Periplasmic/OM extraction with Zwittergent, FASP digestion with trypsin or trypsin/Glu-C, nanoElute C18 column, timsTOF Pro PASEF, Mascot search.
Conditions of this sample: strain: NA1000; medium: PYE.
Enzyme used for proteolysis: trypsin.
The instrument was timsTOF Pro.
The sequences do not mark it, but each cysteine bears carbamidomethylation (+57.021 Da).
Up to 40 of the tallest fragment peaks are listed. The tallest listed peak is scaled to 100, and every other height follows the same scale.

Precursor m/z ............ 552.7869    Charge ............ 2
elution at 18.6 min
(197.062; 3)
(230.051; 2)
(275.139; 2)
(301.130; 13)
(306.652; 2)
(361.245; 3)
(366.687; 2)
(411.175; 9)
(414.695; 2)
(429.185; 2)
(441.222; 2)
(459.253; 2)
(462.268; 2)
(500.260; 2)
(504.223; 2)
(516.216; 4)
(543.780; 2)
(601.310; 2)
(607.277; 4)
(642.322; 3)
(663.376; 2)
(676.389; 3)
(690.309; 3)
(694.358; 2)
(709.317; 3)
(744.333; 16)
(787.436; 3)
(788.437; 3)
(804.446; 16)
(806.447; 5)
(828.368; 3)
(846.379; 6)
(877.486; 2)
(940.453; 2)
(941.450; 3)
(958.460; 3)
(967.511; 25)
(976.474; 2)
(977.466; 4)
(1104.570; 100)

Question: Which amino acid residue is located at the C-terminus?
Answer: Lysine, i.e. K.

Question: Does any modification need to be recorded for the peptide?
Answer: The answer is no.

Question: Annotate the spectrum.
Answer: 361.245 = y3 +TLK, 676.389 = y6 +SLD, 804.446 = y7 +Q, 967.511 = y8 +Y, 301.130 = b2 +HY, 429.185 = b3 +Q, 516.216 = b4 +S, 744.333 = b6 +LD, 958.460 = b8 +TL, 411.175 = b3-18, 940.453 = b8-18, 543.780 = p-18^2, 1104.570 = p, 941.450 = b8-18 iso1

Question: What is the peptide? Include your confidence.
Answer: HYQSLDTLK
Confidence in the match: 0.99